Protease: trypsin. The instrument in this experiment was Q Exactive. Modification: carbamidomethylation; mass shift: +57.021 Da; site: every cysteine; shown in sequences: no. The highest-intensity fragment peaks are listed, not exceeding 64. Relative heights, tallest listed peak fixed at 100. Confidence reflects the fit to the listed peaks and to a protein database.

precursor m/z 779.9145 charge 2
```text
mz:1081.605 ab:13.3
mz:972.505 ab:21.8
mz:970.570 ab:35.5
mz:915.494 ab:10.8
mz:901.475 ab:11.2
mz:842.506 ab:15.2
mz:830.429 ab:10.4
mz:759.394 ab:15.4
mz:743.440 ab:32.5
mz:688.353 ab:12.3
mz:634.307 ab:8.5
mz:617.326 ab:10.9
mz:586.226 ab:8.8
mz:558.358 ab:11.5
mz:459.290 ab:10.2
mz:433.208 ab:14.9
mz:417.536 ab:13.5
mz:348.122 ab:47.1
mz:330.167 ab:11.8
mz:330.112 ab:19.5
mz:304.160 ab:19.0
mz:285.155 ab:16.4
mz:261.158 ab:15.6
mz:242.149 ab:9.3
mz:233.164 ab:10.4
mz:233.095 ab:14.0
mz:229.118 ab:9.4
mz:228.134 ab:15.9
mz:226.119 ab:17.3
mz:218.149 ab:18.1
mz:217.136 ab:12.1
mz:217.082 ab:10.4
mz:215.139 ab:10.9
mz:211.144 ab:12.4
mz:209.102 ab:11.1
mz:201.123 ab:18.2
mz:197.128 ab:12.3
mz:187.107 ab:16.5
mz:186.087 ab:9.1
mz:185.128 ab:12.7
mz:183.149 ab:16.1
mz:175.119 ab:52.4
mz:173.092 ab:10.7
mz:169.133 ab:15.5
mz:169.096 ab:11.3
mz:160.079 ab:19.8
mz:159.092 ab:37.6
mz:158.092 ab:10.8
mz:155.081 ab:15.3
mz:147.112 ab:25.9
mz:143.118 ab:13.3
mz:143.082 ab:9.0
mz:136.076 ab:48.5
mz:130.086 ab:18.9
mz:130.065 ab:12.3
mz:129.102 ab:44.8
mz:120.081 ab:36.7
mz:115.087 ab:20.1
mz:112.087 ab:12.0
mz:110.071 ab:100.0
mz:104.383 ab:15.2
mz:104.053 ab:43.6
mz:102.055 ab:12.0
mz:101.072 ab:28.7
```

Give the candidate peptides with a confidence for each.
MTDLQGAVGQVQLAK (99%)

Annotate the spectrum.
- 348.122: b3
- 129.102: y1-H2O
- 104.053: M immonium
- 970.570: y10
- 743.440: y7
- 101.072: Q immonium
- 147.112: y1
- 330.112: b3-H2O
- 130.086: y1-NH3
- 201.123: y2-NH3
- 218.149: y2
- 285.155: int VGQ
- 228.134: int GAV
- 842.506: y8
- 233.095: b2
- 1081.605: y11-NH3
- 330.167: int TDL
- 558.358: y5
- 459.290: y4

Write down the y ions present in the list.
y1, y2, y4, y5, y7, y8 and y10.

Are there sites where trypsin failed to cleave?
No site was missed.

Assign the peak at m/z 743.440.
m/z 743.440, ion y7, the last 7 residues (GQVQLAK), charge 1+.

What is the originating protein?
Spore coat polysaccharide biosynthesis protein SpsC (L490_4979, A0ABR4RGK5), residues 244 to 258.